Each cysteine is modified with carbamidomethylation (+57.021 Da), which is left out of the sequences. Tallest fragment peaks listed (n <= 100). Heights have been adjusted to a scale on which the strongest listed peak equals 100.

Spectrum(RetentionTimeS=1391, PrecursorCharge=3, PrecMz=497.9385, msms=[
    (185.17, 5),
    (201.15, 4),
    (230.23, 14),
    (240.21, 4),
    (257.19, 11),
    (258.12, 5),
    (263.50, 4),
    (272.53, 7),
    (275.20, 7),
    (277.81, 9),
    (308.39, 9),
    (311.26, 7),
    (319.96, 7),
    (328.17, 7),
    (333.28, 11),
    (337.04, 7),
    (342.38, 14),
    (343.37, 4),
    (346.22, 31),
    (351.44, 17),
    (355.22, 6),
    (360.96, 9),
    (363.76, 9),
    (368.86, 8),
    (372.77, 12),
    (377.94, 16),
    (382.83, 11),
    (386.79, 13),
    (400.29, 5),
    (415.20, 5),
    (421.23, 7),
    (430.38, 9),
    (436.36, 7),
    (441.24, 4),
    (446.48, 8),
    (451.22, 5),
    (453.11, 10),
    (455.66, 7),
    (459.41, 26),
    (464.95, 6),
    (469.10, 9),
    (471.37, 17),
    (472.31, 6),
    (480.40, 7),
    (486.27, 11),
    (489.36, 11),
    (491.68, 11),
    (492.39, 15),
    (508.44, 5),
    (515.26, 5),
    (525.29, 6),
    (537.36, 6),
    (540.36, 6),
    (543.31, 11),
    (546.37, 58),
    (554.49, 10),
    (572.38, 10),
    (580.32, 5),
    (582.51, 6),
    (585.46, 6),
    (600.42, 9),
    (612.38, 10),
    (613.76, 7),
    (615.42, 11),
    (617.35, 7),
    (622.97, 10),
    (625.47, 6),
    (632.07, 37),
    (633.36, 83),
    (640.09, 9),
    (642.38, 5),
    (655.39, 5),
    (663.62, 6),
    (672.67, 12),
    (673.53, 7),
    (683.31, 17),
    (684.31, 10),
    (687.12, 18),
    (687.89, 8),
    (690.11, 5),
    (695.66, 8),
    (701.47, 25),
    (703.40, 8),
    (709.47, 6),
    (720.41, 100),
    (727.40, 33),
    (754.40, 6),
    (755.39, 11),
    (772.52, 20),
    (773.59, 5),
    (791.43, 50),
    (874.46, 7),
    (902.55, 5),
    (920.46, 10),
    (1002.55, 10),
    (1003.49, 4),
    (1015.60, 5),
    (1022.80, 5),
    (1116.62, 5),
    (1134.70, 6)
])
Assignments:
y2 275.20
y3 346.22
y4 459.41
y5 546.37
y6 633.36
y7 720.41
y7²⁺ 360.96
y8 791.43
y9 920.46
y11 1134.70
y12²⁺ 632.07
b4 471.37
b5 572.38
b6 701.47
b6²⁺ 351.44
b7 772.52
b7²⁺ 386.79
b8²⁺ 430.38
y2-H2O 257.19
y6-H2O 615.42
y7-NH3 703.40
y9-H2O 902.55
y11-H2O 1116.62
y12-H2O²⁺ 622.97
y13-H2O²⁺ 687.12
b7-H2O²⁺ 377.94
b10-H2O 1015.60
b12-H2O²⁺ 600.42
b2 or y4²⁺ 230.23
precursor-H2O³⁺ 492.39
b4 M+1 472.31
b7 M+1 773.59
Suggested sequence: TQKLTEASSSLAQK
Certainty: 0.99
Elemental formula: C62H110N18O24
Calculated monoisotopic mass: 1490.7940 Da
Precursor mass error: -0.2 ppm
Explained intensity: 55%
Cleavages seen: 11 of 13
Precursor neutral mass: 1490.794 Da
Residues the ladder does not order: T1-Q2, Q13-K14

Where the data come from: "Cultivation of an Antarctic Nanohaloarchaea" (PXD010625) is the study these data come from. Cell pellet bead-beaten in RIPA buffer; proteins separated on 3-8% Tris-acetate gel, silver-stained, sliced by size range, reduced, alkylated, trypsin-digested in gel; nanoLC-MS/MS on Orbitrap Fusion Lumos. Conditions of this sample: run type: fraction series; organism: Candidatus Nanohaloarchaeum antarcticus with Halorubrum lacusprofundi (enrichment co-culture); material: cells (whole cell protein extract); extract: SDS-PAGE gel slice, in-gel trypsin digest; fraction: gel slice 52-95 kDa. The digestion used trypsin. Mass spectrometer used: Orbitrap Fusion Lumos. Fragments were measured at unit resolution, so match them within 0.5 m/z.